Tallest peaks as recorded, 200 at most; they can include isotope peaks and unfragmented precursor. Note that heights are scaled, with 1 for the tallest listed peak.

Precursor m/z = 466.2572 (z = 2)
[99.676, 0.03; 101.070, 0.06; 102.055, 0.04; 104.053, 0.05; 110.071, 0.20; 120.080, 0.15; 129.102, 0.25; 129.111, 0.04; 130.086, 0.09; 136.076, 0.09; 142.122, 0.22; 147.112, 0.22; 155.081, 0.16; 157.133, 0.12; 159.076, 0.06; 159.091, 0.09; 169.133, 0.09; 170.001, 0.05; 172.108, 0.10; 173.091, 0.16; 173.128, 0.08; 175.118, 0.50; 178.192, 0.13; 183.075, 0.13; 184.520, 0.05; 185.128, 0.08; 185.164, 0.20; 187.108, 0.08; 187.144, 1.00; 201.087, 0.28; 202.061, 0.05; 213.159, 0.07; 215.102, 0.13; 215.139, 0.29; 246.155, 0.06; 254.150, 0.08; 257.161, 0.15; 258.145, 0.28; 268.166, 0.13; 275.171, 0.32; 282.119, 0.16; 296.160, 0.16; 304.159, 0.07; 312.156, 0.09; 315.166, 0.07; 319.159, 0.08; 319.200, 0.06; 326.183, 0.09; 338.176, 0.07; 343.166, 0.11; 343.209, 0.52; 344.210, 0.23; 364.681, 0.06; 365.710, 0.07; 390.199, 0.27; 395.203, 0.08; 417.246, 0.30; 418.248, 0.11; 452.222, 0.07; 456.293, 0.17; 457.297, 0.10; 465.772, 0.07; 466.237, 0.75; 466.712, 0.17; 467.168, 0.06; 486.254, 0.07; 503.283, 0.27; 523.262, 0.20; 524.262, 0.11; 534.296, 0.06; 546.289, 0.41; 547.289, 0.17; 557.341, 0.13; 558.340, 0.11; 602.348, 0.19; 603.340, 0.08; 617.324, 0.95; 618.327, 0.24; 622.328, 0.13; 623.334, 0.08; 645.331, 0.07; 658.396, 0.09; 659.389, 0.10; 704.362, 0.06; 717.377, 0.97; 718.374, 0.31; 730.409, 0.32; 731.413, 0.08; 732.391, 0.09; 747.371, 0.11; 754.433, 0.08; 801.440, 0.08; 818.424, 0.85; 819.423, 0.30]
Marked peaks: 147.112: y1 +K; 275.171: y2 +Q; 390.199: y3 +D; 503.283: y4 +L; 602.348: y5 +V; 717.377: y6 +D; 818.424: y7 +T; 215.139: b2 +IT; 129.102: y1-H2O; 130.086: y1-NH3; 257.161: y2-H2O; 258.145: y2-NH3; 486.254: y4-NH3; 312.156: b3-H2O; 187.144: a2; 101.070: imm Q; 718.374: y6 isotope; 819.423: y7 isotope
Suggested sequence: ITDVLDQK - 0.99
Molecular formula: C40H70N10O15 | Mass error: -2.5 ppm | Matched intensity: 35% | Backbone bonds with an ion: 7 of 7 | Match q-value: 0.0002 | Protein: RUN and FYVE domain-containing protein 1 (RUFY1, Q96T51) | Position in protein: 301-308 | Organism: Homo sapiens | Precursor neutral mass: 930.500 Da | Order not fixed by the main ion series: none

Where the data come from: Species: Homo sapiens. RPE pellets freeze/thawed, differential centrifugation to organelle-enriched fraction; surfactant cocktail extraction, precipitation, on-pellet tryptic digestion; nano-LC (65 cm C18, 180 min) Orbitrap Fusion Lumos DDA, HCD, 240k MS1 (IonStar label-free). Experimental condition: material: retinal pigment epithelium, organelle-enriched fraction; clinical group: no AMD (Minnesota Grading System stage 1). The digest was prepared with trypsin. Spectrometer: Orbitrap Fusion Lumos.